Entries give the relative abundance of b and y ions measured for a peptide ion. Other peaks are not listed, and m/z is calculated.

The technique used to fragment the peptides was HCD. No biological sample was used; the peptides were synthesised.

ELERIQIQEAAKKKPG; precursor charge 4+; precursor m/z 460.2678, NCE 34
173.0921	100	y2
243.1339	2	b2
279.1921	2	y5(2+)
301.1870	18	y3
314.7107	9	y6(2+)
350.2292	16	y7(2+)
357.2170	1	y10(3+)
414.7505	12	y8(2+)
429.2820	11	y4
478.7798	23	y9(2+)
489.6316	32	y13(3+)
532.6458	36	y14(3+)
535.3218	32	y10(2+)
557.3770	11	y5
570.3405	7	y15(3+)
599.3511	4	y11(2+)
628.4141	11	y6
655.8932	2	y12(2+)
699.4512	13	y7
769.4385	5	b13(2+)
828.4938	12	y8
882.5043	2	b7
956.5524	2	y9
1010.5629	2	b8

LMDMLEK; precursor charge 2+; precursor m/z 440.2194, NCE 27
147.1128	6	y1
245.1318	11	b2
276.1554	12	y2
360.1588	11	b3
383.6773	2	y6(2+)
389.2395	9	y3
491.1992	3	b4
520.2800	14	y4
635.3069	100	y5
766.3474	75	y6

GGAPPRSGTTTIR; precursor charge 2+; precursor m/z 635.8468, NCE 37
175.1190	100	y1
186.0873	14	b3
283.1401	9	b4
288.2030	11	y2
391.2012	7	b9(2+)
536.2939	9	b6
543.3067	40	y10(2+)
648.3675	11	y6
735.3995	33	y7
781.3951	7	b9
882.4428	11	b10
983.4905	37	b11
1096.5746	23	b12

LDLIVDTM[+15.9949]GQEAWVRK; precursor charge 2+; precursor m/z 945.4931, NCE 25
147.1128	10	y1
229.1183	15	b2
303.2139	18	y2
342.2024	100	b3
402.2823	18	y3
455.2864	41	b4
554.3548	15	b5
588.3616	21	y4
611.3058	5	y10(2+)
659.3987	13	y5
668.8193	13	y11(2+)
669.3818	10	b6
718.3536	33	y12(2+)
774.8956	38	y13(2+)
788.4413	15	y6
831.4376	69	y14(2+)
888.9511	8	y15(2+)
916.4999	10	y7
917.4648	46	b8
973.5214	28	y8
1120.5568	10	y9
1221.6045	38	y10
1336.6315	49	y11
1435.6998	49	y12

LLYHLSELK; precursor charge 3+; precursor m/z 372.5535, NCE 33
147.1128	83	y1
227.1754	8	b2
260.1969	72	y2
363.7109	100	y6(2+)
364.2105	39	b6(2+)
389.2395	12	y3
390.2387	2	b3
445.2425	24	y7(2+)
476.2715	61	y4
501.7846	7	y8(2+)
527.2977	12	b4
589.3555	67	y5
640.3817	2	b5
726.4145	39	y6
727.4138	15	b6
856.4564	2	b7
889.4778	8	y7

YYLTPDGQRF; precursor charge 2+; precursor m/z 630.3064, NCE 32
166.0863	3	y1
327.1339	53	b2
360.1772	15	y6(2+)
410.7010	3	y7(2+)
440.2180	8	b3
507.2674	40	y4
541.2657	5	b4
622.2944	7	y5
719.3471	100	y6
820.3948	46	y7
933.4789	56	y8
1096.5422	6	y9

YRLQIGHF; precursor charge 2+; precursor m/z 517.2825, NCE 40
166.0863	5	y1
281.1608	4	b4(2+)
303.1452	48	y2
320.1717	10	b2
360.1666	10	y3
433.2558	9	b3
473.2507	3	y4
561.3143	45	b4
601.3093	2	y5
674.3984	13	b5
714.3933	6	y6
731.4199	100	b6
868.4788	3	b7

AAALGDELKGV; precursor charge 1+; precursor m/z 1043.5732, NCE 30
214.1186	47	b3
303.2027	59	y3
327.2027	26	b4
416.2867	25	y4
499.2511	26	b6
545.3293	21	y5
628.2937	100	b7
717.3777	20	y7
741.3777	44	b8
830.4618	19	y8
869.4727	16	b9
901.4989	16	y9
926.4942	52	b10

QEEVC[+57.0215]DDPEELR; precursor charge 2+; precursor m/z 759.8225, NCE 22
175.1190	13	y1
258.1085	27	b2
288.2030	18	y2
387.1510	23	b3
417.2456	9	y3
486.2195	25	b4
517.2164	18	y8(2+)
546.2882	2	y4
566.7506	21	y9(2+)
631.2719	6	y10(2+)
643.3409	75	y5
646.2501	6	b5
695.7932	2	y11(2+)
758.3679	34	y6
761.2770	7	b6
873.3948	43	y7
876.3040	12	b7
1033.4255	100	y8
1102.3993	2	b9
1132.4939	25	y9
1231.4419	2	b10
1261.5365	23	y10
1344.5260	2	b11
1390.5791	2	y11

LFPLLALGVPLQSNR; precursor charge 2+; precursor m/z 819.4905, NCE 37
175.1190	12	y1
261.1598	19	b2
289.1619	4	y2
358.2125	14	b3
376.1939	7	y3
471.2966	7	b4
504.2525	5	y4
584.3807	2	b5
617.3365	3	y5
714.3893	89	y6
813.4577	18	y7
870.4792	100	y8
983.5632	54	y9
1054.6003	67	y10
1167.6844	37	y11
1280.7686	8	y12
1377.8213	16	y13

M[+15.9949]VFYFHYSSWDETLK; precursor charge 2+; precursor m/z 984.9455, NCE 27
147.1128	16	y1
247.1111	38	b2
260.1969	28	y2
361.2445	12	y3
394.1795	78	b3
490.2871	31	y4
557.2429	19	b4
704.3112	12	b5
706.8277	16	y11(2+)
841.3702	41	b6
861.8936	81	y13(2+)
965.4575	75	y8
1004.4335	16	b7
1128.5208	84	y9
1265.5797	100	y10
1412.6481	59	y11
1479.6038	12	b11
1575.7114	38	y12
1722.7799	16	y13